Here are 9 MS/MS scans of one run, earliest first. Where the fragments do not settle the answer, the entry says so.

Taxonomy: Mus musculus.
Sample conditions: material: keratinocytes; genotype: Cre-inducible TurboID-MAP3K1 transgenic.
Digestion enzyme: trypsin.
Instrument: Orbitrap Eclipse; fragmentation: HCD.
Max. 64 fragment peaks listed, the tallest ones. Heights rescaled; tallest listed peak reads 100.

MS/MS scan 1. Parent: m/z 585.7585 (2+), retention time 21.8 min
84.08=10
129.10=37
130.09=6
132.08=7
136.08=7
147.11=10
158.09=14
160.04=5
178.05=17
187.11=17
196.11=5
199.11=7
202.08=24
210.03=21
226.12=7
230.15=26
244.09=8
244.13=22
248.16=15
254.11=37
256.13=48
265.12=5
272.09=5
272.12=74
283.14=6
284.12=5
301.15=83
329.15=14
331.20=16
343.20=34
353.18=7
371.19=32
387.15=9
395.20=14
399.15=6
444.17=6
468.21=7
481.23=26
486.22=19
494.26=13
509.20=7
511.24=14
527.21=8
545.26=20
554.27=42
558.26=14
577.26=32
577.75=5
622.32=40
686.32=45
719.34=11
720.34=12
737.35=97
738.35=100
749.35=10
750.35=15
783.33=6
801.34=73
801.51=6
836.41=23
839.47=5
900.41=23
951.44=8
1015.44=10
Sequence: not identified

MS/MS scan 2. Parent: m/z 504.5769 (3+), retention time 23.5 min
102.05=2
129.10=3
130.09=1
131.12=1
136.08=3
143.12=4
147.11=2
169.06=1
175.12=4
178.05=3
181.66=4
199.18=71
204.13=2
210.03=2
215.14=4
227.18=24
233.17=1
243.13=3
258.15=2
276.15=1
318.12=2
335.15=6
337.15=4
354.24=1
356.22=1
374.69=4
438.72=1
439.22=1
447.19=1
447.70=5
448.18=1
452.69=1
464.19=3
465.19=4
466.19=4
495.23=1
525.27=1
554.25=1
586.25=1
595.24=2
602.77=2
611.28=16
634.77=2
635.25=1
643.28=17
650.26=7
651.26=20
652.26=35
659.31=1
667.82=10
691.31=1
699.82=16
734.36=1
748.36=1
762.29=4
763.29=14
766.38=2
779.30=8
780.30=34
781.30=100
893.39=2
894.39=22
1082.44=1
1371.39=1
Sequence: ILNEM[+15.9949]RD[+57.0215]QYEK
Assignment confidence: 0.35
Close rivals: ILNE[+57.0215]M[+15.9949]RDQYEK, probability 0.35
Ion assignments for the first candidate:
m/z 102.05: imm E
m/z 129.10: y1-H2O
m/z 130.09: y1-NH3
m/z 136.08: imm Y
m/z 147.11: y1
m/z 199.18: a2
m/z 227.18: b2
m/z 258.15: y2-H2O
m/z 276.15: y2
m/z 439.22: y3
m/z 554.25: y8-CH4SO^2+
m/z 586.25: y8^2+
m/z 611.28: y9-CH4SO^2+
m/z 634.77: y9-NH3^2+
m/z 643.28: y9^2+
m/z 667.82: y10-CH4SO^2+
m/z 691.31: y10-NH3^2+
m/z 699.82: y10^2+

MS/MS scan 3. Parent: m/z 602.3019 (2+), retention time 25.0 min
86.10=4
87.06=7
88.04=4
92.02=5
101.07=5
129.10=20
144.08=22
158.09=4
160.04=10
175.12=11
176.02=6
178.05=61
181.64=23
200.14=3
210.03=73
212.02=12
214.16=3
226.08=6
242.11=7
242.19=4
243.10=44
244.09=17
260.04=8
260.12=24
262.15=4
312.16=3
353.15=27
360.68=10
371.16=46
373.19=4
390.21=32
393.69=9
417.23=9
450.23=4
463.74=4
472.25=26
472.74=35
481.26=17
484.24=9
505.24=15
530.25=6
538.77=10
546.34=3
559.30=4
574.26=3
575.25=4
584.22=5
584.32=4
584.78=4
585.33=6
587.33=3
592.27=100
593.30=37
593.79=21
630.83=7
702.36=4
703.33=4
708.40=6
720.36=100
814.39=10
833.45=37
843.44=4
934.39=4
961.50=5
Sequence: [+27.9949]-VDQLKSDQSR
Assignment confidence: 0.90
Ion assignments:
m/z 86.10: imm L/I
m/z 88.04: imm D
m/z 101.07: imm Q
m/z 158.09: y1-NH3
m/z 175.12: y1
m/z 242.19: int(LK)
m/z 243.10: b2
m/z 244.09: int(DQ)
m/z 262.15: y2
m/z 353.15: b3-H2O
m/z 360.68: y6^2+
m/z 371.16: b3
m/z 390.21: y3
m/z 417.23: y7^2+
m/z 472.25: y8-H2O^2+
m/z 472.74: y8-NH3^2+
m/z 481.26: y8^2+
m/z 484.24: b4
m/z 505.24: y4
m/z 530.25: y9-NH3^2+
m/z 538.77: y9^2+
m/z 574.26: y5-H2O
m/z 575.25: y5-NH3
m/z 592.27: y5
m/z 593.30: precursor-H2O^2+
m/z 593.79: precursor-NH3^2+
m/z 702.36: y6-H2O
m/z 703.33: y6-NH3
m/z 720.36: y6
m/z 814.39: b7
m/z 833.45: y7
m/z 961.50: y8

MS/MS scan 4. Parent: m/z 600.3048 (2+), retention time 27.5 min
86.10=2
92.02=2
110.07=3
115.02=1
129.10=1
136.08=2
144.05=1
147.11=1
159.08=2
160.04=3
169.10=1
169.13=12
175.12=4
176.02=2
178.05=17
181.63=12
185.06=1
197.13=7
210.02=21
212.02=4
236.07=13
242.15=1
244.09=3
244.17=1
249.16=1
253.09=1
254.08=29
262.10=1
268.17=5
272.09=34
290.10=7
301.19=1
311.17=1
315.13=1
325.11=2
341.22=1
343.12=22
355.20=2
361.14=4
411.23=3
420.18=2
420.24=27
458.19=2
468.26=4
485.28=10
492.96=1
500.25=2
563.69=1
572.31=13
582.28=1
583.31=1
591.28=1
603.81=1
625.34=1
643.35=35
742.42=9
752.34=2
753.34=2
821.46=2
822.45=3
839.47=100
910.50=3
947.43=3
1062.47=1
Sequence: [+27.9949]-SSSAPVASPNVR
Assignment confidence: 0.80
Ion assignments:
m/z 159.08: int(SA)
m/z 169.10: int(AP)
m/z 169.13: int(PV-CO)
m/z 175.12: y1
m/z 185.06: b2-H2O
m/z 197.13: int(PV)
m/z 262.10: a3
m/z 268.17: int(APV)
m/z 272.09: b3-H2O
m/z 290.10: b3
m/z 343.12: b4-H2O
m/z 355.20: int(SAPV)
m/z 361.14: b4
m/z 411.23: y8-H2O^2+
m/z 420.24: y8^2+
m/z 458.19: b5
m/z 468.26: y4-NH3
m/z 485.28: y4
m/z 572.31: y5
m/z 625.34: y6-H2O
m/z 643.35: y6
m/z 742.42: y7
m/z 821.46: y8-H2O
m/z 822.45: y8-NH3
m/z 839.47: y8
m/z 910.50: y9

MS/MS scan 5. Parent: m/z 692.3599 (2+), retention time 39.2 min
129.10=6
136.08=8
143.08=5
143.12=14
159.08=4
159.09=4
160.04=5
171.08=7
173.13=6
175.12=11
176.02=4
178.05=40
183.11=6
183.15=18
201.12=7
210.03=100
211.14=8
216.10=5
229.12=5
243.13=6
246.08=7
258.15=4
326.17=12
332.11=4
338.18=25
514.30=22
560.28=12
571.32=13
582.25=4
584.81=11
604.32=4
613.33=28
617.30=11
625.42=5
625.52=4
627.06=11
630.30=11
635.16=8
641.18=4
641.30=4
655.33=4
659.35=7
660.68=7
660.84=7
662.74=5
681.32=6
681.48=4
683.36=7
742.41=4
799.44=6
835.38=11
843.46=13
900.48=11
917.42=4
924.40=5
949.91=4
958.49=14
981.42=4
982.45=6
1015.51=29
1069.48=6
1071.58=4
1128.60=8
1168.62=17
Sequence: [+57.0215]-GTPLDTEVPLER
Assignment confidence: 0.70
Ion assignments:
m/z 175.12: y1
m/z 216.10: b2
m/z 514.30: y4
m/z 584.81: y10^2+
m/z 683.36: precursor-H2O^2+
m/z 742.41: y6
m/z 843.46: y7
m/z 958.49: y8
m/z 1071.58: y9
m/z 1168.62: y10

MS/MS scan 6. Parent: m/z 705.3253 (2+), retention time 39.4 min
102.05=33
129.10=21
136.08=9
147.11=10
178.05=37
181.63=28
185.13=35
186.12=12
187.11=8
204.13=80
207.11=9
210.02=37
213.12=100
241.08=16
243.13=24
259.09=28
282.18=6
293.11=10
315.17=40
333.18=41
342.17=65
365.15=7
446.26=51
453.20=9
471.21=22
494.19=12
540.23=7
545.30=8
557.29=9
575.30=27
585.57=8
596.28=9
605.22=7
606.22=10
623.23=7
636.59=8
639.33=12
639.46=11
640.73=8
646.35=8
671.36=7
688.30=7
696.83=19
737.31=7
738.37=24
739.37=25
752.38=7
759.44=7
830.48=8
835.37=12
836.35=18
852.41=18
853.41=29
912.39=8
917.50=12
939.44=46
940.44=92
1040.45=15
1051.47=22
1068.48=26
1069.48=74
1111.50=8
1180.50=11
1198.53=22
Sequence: [+27.9949]-ALEESNYELEGK
Assignment confidence: 0.90
Ion assignments:
m/z 102.05: imm E
m/z 129.10: y1-H2O
m/z 136.08: imm Y
m/z 147.11: y1
m/z 185.13: a2
m/z 186.12: y2-H2O
m/z 187.11: y2-NH3
m/z 204.13: y2
m/z 213.12: b2
m/z 241.08: int(EE-H2O)
m/z 243.13: int(LE)
m/z 259.09: int(EE)
m/z 293.11: int(YE)
m/z 315.17: y3-H2O
m/z 333.18: y3
m/z 342.17: b3
m/z 365.15: int(SNY)
m/z 446.26: y4
m/z 453.20: b4-H2O
m/z 471.21: b4
m/z 494.19: int(ESNY)
m/z 540.23: b5-H2O
m/z 557.29: y5-H2O
m/z 575.30: y5
m/z 738.37: y6
m/z 852.41: y7
m/z 939.44: y8
m/z 1068.48: y9
m/z 1180.50: y10-NH3

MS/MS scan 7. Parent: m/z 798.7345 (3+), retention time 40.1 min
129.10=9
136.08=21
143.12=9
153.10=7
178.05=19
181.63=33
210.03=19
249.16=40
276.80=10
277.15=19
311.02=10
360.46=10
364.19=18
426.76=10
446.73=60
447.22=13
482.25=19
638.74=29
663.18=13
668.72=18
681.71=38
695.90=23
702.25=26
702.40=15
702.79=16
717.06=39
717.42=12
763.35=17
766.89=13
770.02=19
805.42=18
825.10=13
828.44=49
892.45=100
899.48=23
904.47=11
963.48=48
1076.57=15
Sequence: YLSPVSAEGAQGGTIAPM[+15.9949]TGTIEK
Assignment confidence: 0.40
Ion assignments:
m/z 129.10: y1-H2O
m/z 136.08: imm Y
m/z 249.16: a2
m/z 277.15: b2
m/z 364.19: b3
m/z 446.73: y8^2+
m/z 828.44: y8-CH4SO
m/z 892.45: y8
m/z 963.48: y9
m/z 1076.57: y10

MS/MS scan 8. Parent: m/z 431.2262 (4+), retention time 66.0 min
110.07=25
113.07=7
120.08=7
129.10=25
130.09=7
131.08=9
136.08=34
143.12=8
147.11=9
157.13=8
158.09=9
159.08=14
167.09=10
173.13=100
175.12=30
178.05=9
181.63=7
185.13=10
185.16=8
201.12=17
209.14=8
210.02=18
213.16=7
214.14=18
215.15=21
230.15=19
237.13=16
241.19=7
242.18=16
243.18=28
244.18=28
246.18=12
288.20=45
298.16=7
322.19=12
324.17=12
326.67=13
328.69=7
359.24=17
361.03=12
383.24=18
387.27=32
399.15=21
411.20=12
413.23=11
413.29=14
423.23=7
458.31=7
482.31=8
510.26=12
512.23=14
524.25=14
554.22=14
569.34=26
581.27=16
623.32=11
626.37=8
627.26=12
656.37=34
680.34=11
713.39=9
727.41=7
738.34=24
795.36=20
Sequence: TVAIH[+57.0215]SDVDASSVHVK
Assignment confidence: 0.25
Close rivals: [+57.0215]-TVAIHSDVDASSVHVK, probability 0.15; TVAIHSD[+57.0215]VDASSVHVK, probability 0.15; TVAIHSDVD[+57.0215]ASSVHVK, probability 0.15
Ion assignments for the first candidate:
m/z 110.07: imm H
m/z 129.10: y1-H2O
m/z 130.09: y1-NH3
m/z 147.11: y1
m/z 173.13: a2
m/z 201.12: b2
m/z 246.18: y2
m/z 324.17: int(SVH)
m/z 328.69: y6^2+
m/z 383.24: y3
m/z 411.20: int(SSVH)
m/z 482.31: y4
m/z 569.34: y5
m/z 656.37: y6
m/z 727.41: y7

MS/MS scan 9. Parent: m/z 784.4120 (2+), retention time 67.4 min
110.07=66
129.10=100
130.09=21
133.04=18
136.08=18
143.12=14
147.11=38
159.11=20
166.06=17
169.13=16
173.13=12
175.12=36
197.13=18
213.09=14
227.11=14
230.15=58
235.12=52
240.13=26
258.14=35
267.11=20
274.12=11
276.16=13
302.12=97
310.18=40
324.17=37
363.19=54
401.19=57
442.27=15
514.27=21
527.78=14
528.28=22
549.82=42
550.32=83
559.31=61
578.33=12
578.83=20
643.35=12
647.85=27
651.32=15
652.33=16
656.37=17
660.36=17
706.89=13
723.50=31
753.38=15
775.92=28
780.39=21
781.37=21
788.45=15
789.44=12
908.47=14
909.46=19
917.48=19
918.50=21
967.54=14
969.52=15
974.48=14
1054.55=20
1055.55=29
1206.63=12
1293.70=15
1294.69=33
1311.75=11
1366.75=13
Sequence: [+27.9949]-LC[+57.0215]VLHEKTPVSEK
Assignment confidence: 0.85
Ion assignments:
m/z 110.07: imm H
m/z 129.10: y1-H2O
m/z 130.09: y1-NH3
m/z 133.04: imm C(cam)
m/z 147.11: y1
m/z 258.14: y2-H2O
m/z 274.12: a2
m/z 276.16: y2
m/z 302.12: b2
m/z 363.19: y3
m/z 401.19: b3
m/z 514.27: b4
m/z 527.78: y9^2+
m/z 559.31: y5
m/z 651.32: b5
m/z 660.36: y6
m/z 780.39: b6
m/z 788.45: y7
m/z 908.47: b7
m/z 917.48: y8
m/z 1054.55: y9